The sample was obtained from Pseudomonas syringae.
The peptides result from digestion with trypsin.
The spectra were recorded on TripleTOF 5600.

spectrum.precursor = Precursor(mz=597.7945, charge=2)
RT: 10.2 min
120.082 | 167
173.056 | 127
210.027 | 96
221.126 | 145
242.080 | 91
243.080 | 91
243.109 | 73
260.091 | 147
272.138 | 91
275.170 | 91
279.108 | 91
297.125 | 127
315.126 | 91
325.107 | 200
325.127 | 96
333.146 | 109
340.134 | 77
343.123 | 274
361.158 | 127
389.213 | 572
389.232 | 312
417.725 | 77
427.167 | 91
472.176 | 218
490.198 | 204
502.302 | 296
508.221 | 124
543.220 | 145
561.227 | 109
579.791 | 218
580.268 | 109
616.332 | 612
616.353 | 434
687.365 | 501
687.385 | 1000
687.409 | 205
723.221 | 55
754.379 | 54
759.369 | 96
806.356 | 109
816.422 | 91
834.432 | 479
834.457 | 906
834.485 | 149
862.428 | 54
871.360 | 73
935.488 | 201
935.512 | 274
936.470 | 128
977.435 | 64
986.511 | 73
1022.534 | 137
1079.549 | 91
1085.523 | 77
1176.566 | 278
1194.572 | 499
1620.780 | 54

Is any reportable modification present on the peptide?
Modifications to report: none.

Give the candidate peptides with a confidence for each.
DGSTFANIGGGAK
P(correct): 99%
Other candidates: n/a

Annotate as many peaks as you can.
- 275.170: y3
- 389.213: y5
- 502.302: y6
- 616.332: y7
- 687.385: y8
- 834.457: y9
- 417.725: y9^2+
- 935.488: y10
- 1022.534: y11
- 1079.549: y12
- 173.056: b2
- 260.091: b3
- 806.356: b8
- 977.435: b11
- 242.080: b3-H2O
- 343.123: b4-H2O
- 490.198: b5-H2O
- 561.227: b6-H2O
- 1194.572: parent
- 243.109: int. GGGA
- 120.082: Imm-F

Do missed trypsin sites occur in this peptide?
It has none.

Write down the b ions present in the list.
b2, b3, b8 and b11.